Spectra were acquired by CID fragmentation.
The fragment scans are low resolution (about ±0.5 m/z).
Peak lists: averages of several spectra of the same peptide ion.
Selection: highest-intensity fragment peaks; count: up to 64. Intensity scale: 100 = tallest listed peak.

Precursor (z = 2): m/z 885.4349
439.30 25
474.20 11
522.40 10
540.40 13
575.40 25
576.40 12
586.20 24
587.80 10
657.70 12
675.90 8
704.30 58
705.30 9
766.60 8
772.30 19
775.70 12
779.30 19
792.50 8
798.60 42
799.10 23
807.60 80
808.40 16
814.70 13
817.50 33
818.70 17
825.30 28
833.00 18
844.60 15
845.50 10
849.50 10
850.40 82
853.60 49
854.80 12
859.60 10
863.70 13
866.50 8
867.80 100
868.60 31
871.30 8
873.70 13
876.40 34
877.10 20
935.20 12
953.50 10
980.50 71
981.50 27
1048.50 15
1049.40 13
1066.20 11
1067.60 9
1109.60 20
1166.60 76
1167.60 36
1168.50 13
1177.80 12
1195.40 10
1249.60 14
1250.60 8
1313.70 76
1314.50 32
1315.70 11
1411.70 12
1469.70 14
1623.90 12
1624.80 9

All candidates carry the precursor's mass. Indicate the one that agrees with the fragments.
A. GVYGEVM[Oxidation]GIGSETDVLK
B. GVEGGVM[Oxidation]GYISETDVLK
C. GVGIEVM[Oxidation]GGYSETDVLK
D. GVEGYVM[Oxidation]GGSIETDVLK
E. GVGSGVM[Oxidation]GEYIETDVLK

E: GVGSGVM[Oxidation]GEYIETDVLK.

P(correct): 0.99
Matched peaks: 439.30 -> b6-H2O+ | 474.20 -> y4+ | 575.40 -> y5+ | 576.40 -> y5+ M+1 | 586.20 -> b7-H2O+ | 704.30 -> y6+ | 705.30 -> y6+ M+1 | 772.30 -> b9-H2O+ | 798.60 -> y15-H2O++ | 807.60 -> y15++ | 817.50 -> y7+ | 876.40 -> prec-H2O++ | 953.50 -> b10+ | 980.50 -> y8+ | 981.50 -> y8+ M+1 | 1048.50 -> b11-H2O+ | 1049.40 -> b11-H2O+ M+1 | 1109.60 -> y9+ | 1166.60 -> y10+ | 1167.60 -> y10+ M+1 | 1313.70 -> y11+ | 1314.50 -> y11+ M+1 | 1411.70 -> b14+ | 1469.70 -> y13+ | 1623.90 -> b16+ | 1624.80 -> b16+ M+1